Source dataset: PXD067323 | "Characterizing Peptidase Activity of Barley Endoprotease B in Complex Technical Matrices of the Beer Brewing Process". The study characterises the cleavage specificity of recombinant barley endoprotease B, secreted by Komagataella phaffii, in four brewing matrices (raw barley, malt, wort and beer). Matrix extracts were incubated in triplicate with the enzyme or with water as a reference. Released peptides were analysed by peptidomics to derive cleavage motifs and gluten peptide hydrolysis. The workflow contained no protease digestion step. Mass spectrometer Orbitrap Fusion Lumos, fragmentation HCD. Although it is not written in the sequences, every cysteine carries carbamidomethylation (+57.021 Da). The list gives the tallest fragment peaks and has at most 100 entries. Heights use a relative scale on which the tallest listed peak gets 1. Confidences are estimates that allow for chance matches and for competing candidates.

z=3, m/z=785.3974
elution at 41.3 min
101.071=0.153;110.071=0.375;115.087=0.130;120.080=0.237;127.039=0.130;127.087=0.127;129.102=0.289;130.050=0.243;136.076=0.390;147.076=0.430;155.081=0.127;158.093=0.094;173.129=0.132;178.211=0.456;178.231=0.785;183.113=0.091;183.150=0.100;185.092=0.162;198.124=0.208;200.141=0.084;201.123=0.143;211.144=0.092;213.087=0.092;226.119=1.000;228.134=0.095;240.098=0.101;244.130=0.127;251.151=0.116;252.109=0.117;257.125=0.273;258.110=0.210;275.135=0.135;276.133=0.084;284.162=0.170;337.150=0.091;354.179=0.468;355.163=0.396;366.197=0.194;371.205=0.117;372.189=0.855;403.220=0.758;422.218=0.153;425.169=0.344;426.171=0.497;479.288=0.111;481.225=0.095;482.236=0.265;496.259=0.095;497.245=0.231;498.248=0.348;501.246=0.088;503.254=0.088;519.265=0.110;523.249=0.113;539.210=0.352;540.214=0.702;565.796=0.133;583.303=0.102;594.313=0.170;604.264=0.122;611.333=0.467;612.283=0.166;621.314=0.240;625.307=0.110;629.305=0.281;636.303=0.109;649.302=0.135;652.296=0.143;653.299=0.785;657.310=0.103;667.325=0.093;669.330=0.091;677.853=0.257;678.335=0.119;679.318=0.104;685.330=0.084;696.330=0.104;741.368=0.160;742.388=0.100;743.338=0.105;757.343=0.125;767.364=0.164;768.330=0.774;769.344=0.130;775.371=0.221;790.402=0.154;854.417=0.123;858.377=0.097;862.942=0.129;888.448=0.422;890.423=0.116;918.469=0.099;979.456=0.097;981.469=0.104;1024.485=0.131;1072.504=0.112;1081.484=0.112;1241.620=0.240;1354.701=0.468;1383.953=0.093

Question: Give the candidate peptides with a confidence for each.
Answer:
* LPHQHQFPQQLPQQQFPQQ, probability 0.99

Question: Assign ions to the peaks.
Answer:
immonium Q: 101.07
immonium H: 110.07
immonium F: 120.08
y1-NH3: 130.05
y1: 147.08
a2: 183.15
b2: 211.14
y2-H2O: 257.13
y2-NH3: 258.11
y2: 275.14
y3-H2O: 354.18
y3-NH3: 355.16
y3: 372.19
internal PQQQ: 482.24
y4-H2O: 501.25
b10++: 621.31
internal PQQQF: 629.31
b11++: 677.85
b6: 741.37
y6: 775.37
b13++: 790.40
b7: 888.45
b15++: 918.47
b10: 1241.62
b11: 1354.70

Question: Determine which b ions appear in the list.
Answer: b2, b6, b7, b10, b11, b13 and b15.

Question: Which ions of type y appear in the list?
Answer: y1, y2, y3 and y6.

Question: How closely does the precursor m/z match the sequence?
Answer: -0.5 ppm, based on a calculated m/z of 785.3978.

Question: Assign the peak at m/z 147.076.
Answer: mz=147.076; ion=y1; description=the last residue (Q), charge 1+